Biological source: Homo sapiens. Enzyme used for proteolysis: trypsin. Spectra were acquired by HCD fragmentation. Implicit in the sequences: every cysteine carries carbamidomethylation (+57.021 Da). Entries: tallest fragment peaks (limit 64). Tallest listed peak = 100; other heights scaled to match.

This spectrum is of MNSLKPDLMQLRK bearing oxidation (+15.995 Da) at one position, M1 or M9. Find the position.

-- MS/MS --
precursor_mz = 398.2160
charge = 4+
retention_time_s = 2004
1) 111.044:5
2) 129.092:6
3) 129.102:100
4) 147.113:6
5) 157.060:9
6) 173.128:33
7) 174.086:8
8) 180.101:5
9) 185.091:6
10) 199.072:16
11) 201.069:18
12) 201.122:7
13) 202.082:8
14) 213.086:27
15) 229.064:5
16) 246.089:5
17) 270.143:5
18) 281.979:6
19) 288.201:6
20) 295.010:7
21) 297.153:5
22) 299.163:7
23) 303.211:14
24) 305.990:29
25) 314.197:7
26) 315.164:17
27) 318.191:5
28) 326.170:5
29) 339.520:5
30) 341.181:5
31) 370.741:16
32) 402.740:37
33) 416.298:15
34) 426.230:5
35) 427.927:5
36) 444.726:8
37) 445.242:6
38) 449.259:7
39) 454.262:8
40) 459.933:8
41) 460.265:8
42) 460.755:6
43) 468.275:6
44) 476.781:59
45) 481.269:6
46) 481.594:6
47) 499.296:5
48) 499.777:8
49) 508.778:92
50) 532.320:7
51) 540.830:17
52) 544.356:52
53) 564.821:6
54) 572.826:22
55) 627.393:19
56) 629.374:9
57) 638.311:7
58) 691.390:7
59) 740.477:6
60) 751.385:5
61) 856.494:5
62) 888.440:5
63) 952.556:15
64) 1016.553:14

When tested against y6²⁺ at 402.740, y8²⁺ at 508.778 and y9²⁺ at 572.826, the placement at M9 holds and the placement at M1 does not. The site of modification is M9; the peptide is MNSLKPDLM[Oxidation]QLRK.

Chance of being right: 99%
Labelled peaks: {"129.102": "y1-H2O", "147.113": "y1", "229.064": "b2-NH3", "246.089": "b2", "297.153": "internal NSL-H2O", "303.211": "y2", "315.164": "internal NSL", "326.170": "internal PDL", "339.520": "y8³⁺", "341.181": "internal KPD", "370.741": "y6-CH4SO²⁺", "402.740": "y6²⁺", "416.298": "y3", "454.262": "internal LKPD", "476.781": "y8-CH4SO²⁺", "499.777": "y8-H2O²⁺", "508.778": "y8²⁺", "540.830": "y9-CH4SO²⁺", "544.356": "y4", "572.826": "y9²⁺", "627.393": "y5-CH4SO", "629.374": "y10²⁺", "691.390": "y5", "740.477": "y6-CH4SO", "952.556": "y8-CH4SO", "1016.553": "y8"}